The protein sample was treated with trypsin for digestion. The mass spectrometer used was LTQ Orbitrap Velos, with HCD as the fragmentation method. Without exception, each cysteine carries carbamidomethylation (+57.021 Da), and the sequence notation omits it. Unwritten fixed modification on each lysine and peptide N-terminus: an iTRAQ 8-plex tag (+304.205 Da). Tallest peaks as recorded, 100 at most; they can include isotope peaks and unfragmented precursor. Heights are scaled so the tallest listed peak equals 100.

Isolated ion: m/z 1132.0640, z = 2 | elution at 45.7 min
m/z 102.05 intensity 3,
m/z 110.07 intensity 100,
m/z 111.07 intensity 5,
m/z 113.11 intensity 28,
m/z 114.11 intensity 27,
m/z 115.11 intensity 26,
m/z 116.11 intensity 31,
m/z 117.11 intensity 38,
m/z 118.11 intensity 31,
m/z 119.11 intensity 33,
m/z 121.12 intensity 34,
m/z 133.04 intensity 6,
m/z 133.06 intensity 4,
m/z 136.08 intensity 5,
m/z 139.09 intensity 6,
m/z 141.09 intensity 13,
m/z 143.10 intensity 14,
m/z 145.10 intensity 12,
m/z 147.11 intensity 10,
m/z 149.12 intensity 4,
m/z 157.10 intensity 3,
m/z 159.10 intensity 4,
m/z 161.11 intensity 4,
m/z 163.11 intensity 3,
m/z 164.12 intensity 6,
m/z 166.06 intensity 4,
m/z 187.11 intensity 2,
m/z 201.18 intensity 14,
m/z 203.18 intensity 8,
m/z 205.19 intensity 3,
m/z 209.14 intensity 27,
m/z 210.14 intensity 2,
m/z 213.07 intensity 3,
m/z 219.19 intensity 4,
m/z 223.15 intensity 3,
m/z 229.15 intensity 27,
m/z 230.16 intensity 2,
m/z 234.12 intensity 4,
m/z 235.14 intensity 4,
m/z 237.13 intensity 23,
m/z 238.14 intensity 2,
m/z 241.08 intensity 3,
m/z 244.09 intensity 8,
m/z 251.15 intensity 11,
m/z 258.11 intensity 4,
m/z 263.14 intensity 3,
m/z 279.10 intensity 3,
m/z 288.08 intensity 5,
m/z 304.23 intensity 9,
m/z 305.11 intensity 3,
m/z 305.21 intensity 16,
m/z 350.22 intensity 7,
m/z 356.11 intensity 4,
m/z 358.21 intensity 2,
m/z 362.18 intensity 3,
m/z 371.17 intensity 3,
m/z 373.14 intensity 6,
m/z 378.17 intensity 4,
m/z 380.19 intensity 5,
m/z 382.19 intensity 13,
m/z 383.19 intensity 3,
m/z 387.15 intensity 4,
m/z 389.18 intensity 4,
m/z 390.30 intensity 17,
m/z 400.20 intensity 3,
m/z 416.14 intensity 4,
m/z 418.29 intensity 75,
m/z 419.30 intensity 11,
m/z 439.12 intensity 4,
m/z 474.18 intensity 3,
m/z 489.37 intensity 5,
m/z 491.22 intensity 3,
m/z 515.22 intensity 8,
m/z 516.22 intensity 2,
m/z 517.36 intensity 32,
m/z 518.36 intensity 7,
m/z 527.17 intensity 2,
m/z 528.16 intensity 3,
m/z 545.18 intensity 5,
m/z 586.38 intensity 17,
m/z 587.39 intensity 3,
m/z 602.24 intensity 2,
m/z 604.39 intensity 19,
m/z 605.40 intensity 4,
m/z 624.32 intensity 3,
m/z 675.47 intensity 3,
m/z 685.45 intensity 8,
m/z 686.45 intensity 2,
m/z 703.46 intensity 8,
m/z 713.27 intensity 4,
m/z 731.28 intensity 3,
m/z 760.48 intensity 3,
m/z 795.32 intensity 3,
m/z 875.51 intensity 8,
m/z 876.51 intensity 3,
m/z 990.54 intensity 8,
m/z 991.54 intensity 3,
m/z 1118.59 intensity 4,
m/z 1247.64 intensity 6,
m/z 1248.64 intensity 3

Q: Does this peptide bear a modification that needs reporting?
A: No, there is none to report.

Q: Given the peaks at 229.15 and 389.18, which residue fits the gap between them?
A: The spacing comes out at 160.03. That corresponds to cysteine (C) with carbamidomethylation, residue mass 160.03.

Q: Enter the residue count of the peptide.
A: 17 residues long.

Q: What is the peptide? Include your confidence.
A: IVSVGDDQEIHVYDCPI, almost certain, 99%

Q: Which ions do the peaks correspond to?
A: y2 = 229.15, y3 = 389.18, b1 = 418.29, b2 = 517.36, b3 = 604.39, b4 = 703.46, b5 = 760.48, b6 = 875.51, b7 = 990.54, b8 = 1118.59, b9 = 1247.64, y3-H2O = 371.17, b3-H2O = 586.38, b4-H2O = 685.45, a1 = 390.30, a2 = 489.37, a4 = 675.47, internal VG = 157.10, internal VS = 187.11, internal HV-CO = 209.14, internal IH-CO = 223.15, internal VY-CO = 235.14, internal HV = 237.13, internal DQ = 244.09, internal IH = 251.15, internal QE = 258.11, internal VY = 263.14, internal YD = 279.10, internal GDD = 288.08, internal IHV = 350.22, internal EIH-H2O = 362.18, internal DQE = 373.14, internal VYD = 378.17, internal EIH = 380.19, internal VGDD = 387.15, internal HVY = 400.20, internal GDDQ = 416.14, internal YDC = 439.12, internal HVYD = 515.22, imm E = 102.05, imm H = 110.07, imm C(cam) = 133.04, imm Y = 136.08, intact tag = 305.21, tag reporter = 113.11, tag reporter = 114.11, tag reporter = 115.11, tag reporter = 116.11, tag reporter = 117.11, tag reporter = 118.11, tag reporter = 119.11, tag reporter = 121.12, imm H+i = 111.07, internal HV-CO+i = 210.14, y2+i = 230.16, internal HV+i = 238.14, b1+i = 419.30, internal HVYD+i = 516.22, b2+i = 518.36, b3-H2O+i = 587.39, b3+i = 605.40, b4-H2O+i = 686.45, b6+i = 876.51, b7+i = 991.54, b9+i = 1248.64